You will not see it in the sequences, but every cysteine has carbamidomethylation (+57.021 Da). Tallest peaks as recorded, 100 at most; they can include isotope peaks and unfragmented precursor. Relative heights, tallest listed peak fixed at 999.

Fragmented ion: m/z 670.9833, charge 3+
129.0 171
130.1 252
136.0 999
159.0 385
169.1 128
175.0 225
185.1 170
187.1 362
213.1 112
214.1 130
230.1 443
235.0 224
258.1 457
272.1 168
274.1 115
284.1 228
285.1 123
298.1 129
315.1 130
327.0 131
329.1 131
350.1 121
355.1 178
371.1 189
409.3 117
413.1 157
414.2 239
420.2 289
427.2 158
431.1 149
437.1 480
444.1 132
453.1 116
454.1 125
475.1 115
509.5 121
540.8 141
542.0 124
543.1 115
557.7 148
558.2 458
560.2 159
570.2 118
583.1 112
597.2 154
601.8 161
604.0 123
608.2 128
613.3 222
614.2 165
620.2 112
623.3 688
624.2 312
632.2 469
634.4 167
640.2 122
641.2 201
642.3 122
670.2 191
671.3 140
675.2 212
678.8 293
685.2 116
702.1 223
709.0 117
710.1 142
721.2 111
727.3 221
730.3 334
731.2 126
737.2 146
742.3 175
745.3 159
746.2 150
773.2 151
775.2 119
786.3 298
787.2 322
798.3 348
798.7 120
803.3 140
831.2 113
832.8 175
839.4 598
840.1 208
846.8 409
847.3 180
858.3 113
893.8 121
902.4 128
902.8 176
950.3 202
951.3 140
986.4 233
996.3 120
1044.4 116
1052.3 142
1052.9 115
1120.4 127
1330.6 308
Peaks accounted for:
  175.0 y1+
  274.1 y2+
  437.1 y3+
  623.3 y4+
  786.3 y5+
  1120.4 y8+
  214.1 b2+
  414.2 b4+
  641.2 b6+
  420.2 y3-NH3+
  1044.4 b10-H2O+
  613.3 b11++ or a6+
  136.0 Imm-Y
  159.0 Imm-W
  624.2 y4+ iso1
Interpretation: VNAEQVSYGNYYWYVR (very high)
Precursor error: +0.4 ppm
Cleavages seen: 9 of 15
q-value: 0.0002
Organism: Trichodesmium erythraeum
Observed mass: 2009.928 Da

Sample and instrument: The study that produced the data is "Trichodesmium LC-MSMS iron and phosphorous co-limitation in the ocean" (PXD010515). The analysed material came from Trichodesmium erythraeum IMS101. Experimental condition: strain: IMS101. Protein digestion was performed with trypsin. The instrument in this experiment was Orbitrap Fusion. Expect fragment mass errors of up to 0.5 m/z.